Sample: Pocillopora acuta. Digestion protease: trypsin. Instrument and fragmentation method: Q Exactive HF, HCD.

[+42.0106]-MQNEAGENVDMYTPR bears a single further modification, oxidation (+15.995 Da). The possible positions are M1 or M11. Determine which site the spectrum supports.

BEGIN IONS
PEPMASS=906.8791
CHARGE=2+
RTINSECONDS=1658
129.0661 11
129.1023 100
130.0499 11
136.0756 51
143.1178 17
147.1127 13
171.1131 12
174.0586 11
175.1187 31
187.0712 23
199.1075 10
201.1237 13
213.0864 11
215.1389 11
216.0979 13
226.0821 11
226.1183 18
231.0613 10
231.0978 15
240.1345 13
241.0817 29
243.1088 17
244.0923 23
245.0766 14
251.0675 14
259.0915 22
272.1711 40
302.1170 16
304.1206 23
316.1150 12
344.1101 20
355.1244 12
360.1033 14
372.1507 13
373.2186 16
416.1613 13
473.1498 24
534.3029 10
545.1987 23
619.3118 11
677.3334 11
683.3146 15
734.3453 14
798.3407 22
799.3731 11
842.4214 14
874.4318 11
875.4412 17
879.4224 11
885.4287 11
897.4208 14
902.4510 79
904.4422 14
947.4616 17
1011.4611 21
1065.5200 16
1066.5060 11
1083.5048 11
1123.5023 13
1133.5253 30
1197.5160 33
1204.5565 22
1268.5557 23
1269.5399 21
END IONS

Checked against b4 at 545.1987, y10 at 1197.5160 and y11 at 1268.5557: M11 fits, no fit for M1. Localized to M11: [+42.0106]-MQNEAGENVDM[+15.9949]YTPR.

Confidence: secure
Annotated peaks:
- 136.08: imm(Y)
- 174.06: b1
- 175.12: y1
- 272.17: y2
- 302.12: b2
- 372.15: internal QNE
- 373.22: y3
- 416.16: b3
- 545.20: b4
- 683.31: y5
- 734.35: y6-CH4SO
- 798.34: y6
- 897.42: y7
- 947.46: y8-CH4SO
- 1011.46: y8
- 1133.53: y10-CH4SO
- 1197.52: y10
- 1204.56: y11-CH4SO
- 1268.56: y11